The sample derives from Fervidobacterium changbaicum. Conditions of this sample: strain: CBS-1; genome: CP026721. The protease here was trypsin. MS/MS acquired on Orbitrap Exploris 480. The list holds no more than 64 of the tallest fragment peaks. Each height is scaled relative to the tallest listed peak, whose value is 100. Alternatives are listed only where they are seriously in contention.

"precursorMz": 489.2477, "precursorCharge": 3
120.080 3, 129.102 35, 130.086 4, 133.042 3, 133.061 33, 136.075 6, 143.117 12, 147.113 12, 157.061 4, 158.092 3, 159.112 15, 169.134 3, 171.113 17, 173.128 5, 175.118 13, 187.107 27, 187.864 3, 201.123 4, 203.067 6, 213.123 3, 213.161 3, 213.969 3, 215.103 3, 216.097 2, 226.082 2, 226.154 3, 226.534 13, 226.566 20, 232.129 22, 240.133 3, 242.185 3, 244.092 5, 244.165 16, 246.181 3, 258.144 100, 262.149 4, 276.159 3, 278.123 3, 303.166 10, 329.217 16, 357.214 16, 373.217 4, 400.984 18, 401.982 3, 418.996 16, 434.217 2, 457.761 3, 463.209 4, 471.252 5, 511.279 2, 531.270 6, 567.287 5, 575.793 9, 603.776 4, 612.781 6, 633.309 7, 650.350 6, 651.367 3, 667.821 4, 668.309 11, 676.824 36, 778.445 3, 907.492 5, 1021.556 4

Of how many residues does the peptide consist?
12 residues in total.

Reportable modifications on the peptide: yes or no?
No, none to report.

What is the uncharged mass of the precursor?
1464.721 Da, the result of (m/z minus 1.00728) times 3.

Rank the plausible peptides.
ISDENEKARFEK
Confidence: secure, 99%

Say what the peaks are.
147.11 is y_1, 276.16 is y_2, 650.35 is y_5, 778.45 is y_6, 907.49 is y_7, 1021.56 is y_8, 511.28 is y_8²⁺, 575.79 is y_9²⁺, 633.31 is y_10²⁺, 676.82 is y_11²⁺, 201.12 is b_2, 129.10 is y_1-H2O, 130.09 is y_1-NH3, 258.14 is y_2-H2O, 567.29 is y_9-NH3²⁺, 667.82 is y_11-H2O²⁺, 668.31 is y_11-NH3²⁺, 173.13 is a_2, 120.08 is F immonium

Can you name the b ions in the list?
b2.

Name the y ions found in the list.
y1, y2, y5, y6, y7, y8, y9, y10 and y11.

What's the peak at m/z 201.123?
m/z 201.123 is b_2: the first 2 residues (IS), charge 1+.